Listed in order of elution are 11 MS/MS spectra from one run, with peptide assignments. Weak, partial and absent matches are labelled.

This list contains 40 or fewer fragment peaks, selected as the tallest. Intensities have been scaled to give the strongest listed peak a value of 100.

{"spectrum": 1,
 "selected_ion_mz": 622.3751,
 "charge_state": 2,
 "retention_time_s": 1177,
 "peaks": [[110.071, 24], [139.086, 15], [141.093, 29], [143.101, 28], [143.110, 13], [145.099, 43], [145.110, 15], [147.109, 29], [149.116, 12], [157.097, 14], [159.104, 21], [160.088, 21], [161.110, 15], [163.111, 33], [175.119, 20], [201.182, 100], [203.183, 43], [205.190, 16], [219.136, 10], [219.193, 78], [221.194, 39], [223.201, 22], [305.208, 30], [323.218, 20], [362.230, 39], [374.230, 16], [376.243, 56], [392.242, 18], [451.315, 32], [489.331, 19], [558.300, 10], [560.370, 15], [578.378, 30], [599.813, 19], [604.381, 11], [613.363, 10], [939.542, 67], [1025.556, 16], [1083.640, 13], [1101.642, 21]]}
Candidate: no confident match

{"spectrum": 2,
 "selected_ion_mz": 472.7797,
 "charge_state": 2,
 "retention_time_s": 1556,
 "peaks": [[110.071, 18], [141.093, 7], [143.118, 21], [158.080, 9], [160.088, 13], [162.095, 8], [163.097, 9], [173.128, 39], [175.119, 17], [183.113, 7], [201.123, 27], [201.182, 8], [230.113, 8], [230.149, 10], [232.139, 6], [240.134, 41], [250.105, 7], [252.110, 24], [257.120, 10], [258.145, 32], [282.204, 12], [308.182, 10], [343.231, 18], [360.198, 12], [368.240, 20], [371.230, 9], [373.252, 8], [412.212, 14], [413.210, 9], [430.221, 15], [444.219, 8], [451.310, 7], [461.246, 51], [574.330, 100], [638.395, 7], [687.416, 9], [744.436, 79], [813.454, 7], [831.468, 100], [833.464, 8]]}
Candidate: ISGIITQGR [0.99]
Identified fragments:
173.128 → a2
175.119 → y1
183.113 → b2-H2O
201.123 → b2
230.113 → TQ internal
230.149 → a3
232.139 → y2
240.134 → b3-H2O
258.145 → b3
343.231 → a4
360.198 → y3
371.230 → b4
444.219 → y4-NH3
461.246 → y4
574.330 → y5
687.416 → y6
744.436 → y7
813.454 → y8-H2O
831.468 → y8

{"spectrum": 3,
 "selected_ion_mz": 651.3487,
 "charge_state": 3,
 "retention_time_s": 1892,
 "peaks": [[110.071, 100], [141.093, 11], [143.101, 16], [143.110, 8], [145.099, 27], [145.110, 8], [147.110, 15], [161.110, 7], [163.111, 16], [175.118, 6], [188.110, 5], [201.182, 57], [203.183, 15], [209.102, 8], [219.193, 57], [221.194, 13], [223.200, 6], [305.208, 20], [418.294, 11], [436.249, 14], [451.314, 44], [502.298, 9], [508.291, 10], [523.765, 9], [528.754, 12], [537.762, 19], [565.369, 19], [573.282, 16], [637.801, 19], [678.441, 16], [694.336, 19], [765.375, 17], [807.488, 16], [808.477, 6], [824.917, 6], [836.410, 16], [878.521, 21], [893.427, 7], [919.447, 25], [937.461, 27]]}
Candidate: (+304.21)-MEEAATHAELNK(+304.21) [0.99]
Identified fragments:
110.071 → Imm-H
209.102 → HA internal
436.249 → b1
451.314 → y1
508.291 → y6 2+
528.754 → b7-H2O 2+
537.762 → b7 2+
565.369 → y2
573.282 → b8 2+
637.801 → b9 2+
678.441 → y3
694.336 → b3
765.375 → b4
807.488 → y4
836.410 → b5
878.521 → y5
919.447 → b6-H2O
937.461 → b6

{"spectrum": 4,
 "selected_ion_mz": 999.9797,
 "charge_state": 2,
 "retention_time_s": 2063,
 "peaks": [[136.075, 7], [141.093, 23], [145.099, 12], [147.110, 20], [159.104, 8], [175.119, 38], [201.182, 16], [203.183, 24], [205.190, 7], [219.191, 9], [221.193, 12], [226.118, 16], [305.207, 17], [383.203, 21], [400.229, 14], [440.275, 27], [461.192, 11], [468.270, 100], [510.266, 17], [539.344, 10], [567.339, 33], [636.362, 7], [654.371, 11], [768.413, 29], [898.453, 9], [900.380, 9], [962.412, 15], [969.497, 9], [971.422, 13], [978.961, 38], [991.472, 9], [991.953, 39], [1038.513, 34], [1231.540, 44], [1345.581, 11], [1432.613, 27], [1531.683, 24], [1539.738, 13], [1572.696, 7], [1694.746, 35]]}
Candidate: (+304.21)-YVSNPYASC(+71.04)ETYAR [0.70]; else another sequence or form [0.30]
Identified fragments:
136.075 → Imm-Y
175.119 → y1
440.275 → a1
468.270 → b1
510.266 → y4
539.344 → a2
567.339 → b2
636.362 → b3-H2O
654.371 → b3
768.413 → b4
900.380 → y7
971.422 → y8
991.472 → p-NH3 2+
1231.540 → y10
1345.581 → y11
1432.613 → y12
1531.683 → y13

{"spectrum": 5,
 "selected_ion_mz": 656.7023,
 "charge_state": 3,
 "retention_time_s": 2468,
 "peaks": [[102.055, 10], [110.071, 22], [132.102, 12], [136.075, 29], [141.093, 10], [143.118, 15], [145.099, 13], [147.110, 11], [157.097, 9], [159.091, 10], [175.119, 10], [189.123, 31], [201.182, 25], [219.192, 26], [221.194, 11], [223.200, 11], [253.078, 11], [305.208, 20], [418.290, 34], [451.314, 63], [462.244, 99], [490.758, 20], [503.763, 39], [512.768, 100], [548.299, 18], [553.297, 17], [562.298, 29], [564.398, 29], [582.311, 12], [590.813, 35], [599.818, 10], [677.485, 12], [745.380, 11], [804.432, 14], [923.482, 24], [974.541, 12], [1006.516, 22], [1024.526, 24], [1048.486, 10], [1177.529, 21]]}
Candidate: (+304.21)-YGGYTSDEIIIK(+304.21) picked at isotope +1 [0.99]
Identified fragments:
102.055 → Imm-E
136.075 → Imm-Y
451.314 → y1
564.398 → y2
677.485 → y3
745.380 → b4
1048.486 → b7
1177.529 → b8

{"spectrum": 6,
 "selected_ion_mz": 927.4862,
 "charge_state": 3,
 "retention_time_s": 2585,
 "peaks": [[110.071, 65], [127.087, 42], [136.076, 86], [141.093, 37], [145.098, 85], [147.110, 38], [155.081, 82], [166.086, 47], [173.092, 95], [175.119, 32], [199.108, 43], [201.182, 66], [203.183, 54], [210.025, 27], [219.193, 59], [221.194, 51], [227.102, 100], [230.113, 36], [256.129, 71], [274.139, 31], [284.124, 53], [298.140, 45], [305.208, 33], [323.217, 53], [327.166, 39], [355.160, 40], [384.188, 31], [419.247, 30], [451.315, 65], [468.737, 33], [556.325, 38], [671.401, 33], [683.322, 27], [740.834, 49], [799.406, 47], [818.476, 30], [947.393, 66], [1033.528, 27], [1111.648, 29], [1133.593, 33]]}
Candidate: TATAGLTVNVEDRPDEPPVFGYK(+304.21) [0.90]
Identified fragments:
136.076 → Imm-Y
145.098 → a2
155.081 → b2-H2O
173.092 → b2
230.113 → TAG internal
256.129 → b3-H2O
274.139 → b3
327.166 → b4-H2O
384.188 → b5-H2O
451.315 → y1
556.325 → y7 2+
671.401 → y3
818.476 → y4
1033.528 → y15 2+
1111.648 → y7
1133.593 → y17 2+

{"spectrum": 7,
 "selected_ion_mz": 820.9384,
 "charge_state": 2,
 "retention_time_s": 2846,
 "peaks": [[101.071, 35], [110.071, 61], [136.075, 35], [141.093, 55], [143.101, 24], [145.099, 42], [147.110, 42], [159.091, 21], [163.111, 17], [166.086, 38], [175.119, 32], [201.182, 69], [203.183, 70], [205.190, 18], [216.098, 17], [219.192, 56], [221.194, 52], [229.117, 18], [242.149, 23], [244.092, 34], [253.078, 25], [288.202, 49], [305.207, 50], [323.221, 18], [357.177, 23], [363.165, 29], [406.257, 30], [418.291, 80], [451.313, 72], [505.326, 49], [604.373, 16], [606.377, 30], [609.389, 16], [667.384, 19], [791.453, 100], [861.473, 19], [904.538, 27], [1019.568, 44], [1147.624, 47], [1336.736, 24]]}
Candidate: (+304.21)-TVTGQIDQLQSF [0.99]
Identified fragments:
101.071 → Imm-Q
166.086 → y1
357.177 → QID internal
363.165 → y3-H2O
406.257 → b1
505.326 → b2
606.377 → b3
791.453 → b5
904.538 → b6
1019.568 → b7
1147.624 → b8

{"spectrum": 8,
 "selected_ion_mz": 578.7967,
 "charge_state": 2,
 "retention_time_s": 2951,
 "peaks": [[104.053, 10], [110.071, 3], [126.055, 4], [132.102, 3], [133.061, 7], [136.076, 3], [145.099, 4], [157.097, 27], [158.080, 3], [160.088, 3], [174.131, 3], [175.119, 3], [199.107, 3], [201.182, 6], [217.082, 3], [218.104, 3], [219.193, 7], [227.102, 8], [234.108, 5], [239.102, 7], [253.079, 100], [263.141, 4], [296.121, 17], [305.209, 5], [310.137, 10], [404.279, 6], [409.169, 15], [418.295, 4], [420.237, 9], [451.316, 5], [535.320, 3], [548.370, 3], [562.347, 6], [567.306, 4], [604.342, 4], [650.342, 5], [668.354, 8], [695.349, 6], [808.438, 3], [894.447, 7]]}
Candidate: (+304.21)-DFTPEML [0.60]; else another sequence or form [0.40]
Identified fragments:
104.053 → Imm-M
132.102 → y1
263.141 → y2
420.237 → b1
567.306 → b2
650.342 → b3-H2O
668.354 → b3
894.447 → b5

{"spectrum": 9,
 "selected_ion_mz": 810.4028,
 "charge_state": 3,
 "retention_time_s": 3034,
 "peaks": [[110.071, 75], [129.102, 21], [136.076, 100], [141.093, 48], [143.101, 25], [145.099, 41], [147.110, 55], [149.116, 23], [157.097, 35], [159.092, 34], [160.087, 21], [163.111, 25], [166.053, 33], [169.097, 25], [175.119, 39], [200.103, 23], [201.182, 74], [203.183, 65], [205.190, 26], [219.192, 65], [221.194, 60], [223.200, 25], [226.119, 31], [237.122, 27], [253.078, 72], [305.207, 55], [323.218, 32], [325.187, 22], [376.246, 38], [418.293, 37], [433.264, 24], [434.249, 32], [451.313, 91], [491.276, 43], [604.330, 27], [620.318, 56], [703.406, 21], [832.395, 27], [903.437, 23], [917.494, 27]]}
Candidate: (+304.21)-ADEPDAGGGSGVGELSPAGVAQAL [0.60]; else another sequence or form [0.40]
Identified fragments:
376.246 → b1
491.276 → b2
620.318 → b3
832.395 → b5
903.437 → b6

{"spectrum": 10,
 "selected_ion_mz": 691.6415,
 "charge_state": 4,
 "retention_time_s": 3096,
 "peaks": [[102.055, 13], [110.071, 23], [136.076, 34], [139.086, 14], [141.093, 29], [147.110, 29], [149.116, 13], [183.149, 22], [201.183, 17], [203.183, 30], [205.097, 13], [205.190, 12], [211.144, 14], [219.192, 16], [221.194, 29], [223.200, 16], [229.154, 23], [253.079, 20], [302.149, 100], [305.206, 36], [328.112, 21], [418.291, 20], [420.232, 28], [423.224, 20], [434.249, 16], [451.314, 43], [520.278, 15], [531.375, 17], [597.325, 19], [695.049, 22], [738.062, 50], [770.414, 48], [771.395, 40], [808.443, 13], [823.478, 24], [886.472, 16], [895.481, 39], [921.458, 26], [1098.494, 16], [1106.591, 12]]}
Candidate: (+304.21)-EWSVDIHGEK(+304.21)PPVEPIILP [0.55]; else another sequence or form [0.45]
Identified fragments:
102.055 → Imm-E
110.071 → Imm-H
211.144 → y2-H2O
229.154 → y2
423.224 → PPVE internal
434.249 → b1
520.278 → PPVEP internal
597.325 → b10 3+
695.049 → b13 3+
738.062 → b14 3+
770.414 → b15 3+
886.472 → b10-H2O 2+
895.481 → b10 2+
921.458 → b5
1106.591 → b14 2+

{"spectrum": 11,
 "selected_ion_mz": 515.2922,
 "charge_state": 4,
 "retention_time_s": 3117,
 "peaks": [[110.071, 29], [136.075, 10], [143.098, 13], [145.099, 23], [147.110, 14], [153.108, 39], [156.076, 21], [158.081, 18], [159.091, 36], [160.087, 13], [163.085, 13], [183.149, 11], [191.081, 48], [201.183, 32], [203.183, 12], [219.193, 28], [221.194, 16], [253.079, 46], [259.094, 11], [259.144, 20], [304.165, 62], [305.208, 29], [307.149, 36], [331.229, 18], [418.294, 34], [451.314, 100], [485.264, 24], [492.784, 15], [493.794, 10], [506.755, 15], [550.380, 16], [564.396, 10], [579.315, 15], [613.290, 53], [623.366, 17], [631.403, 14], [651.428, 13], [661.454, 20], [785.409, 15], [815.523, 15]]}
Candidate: unassigned

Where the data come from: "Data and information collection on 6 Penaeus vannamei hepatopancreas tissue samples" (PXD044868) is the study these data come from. Source organism: Penaeus vannamei. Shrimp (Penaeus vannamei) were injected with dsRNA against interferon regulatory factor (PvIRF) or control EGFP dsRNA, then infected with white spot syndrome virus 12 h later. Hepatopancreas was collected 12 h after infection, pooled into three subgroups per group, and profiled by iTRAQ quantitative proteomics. Experimental condition: material: hepatopancreas; treatment: white spot syndrome virus infection; time: 12 h post infection. Protease used: trypsin. The data come from Q Exactive HF.